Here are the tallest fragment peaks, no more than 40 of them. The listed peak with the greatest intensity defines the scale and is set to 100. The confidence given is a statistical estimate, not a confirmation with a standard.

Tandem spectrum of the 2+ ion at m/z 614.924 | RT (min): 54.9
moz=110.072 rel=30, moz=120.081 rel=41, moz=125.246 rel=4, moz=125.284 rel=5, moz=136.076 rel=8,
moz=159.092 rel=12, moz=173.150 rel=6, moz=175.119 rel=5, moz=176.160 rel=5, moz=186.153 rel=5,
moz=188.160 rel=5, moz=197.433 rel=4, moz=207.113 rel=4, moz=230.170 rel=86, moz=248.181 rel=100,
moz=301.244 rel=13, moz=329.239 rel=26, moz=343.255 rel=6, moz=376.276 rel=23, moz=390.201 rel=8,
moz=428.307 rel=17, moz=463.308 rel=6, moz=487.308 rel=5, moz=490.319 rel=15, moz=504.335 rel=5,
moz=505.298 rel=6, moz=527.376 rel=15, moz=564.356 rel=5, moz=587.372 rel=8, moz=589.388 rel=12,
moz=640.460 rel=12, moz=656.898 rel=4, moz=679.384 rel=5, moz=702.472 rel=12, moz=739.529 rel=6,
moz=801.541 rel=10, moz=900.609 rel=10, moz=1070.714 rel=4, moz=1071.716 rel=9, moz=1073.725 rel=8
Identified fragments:
376.28 → y1 +K(+229.16)
490.32 → y2 +N
589.39 → y3 +V
702.47 → y4 +L
801.54 → y5 +V
900.61 → y6 +V
329.24 → b1 +(+229.16)-V
428.31 → b2 +V
527.38 → b3 +V
640.46 → b4 +L
739.53 → b5 +V
301.24 → a1
230.17 → cleaved tag
Suggested sequence: (+229.16)-VVVLVNK(+229.16)
Reliability: very high
Lower-ranked matches: nothing close
Mods: a TMT 6/10/11-plex tag on the N-terminus and a TMT 6/10/11-plex tag on K7; Molecular formula: C52[13C]8H107N11[15N]2O13; Calculated monoisotopic mass: 1227.8320 Da; Matched intensity: 45%; Bond coverage: 6 of 6; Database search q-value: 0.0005; Precursor neutral mass: 1227.833 Da; Order taken from the database: none

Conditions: The analysed material came from Gadus morhua. Conditions of this sample: material: liver. The peptides come from proteins digested with trypsin. Spectra were recorded on Q Exactive using HCD fragmentation.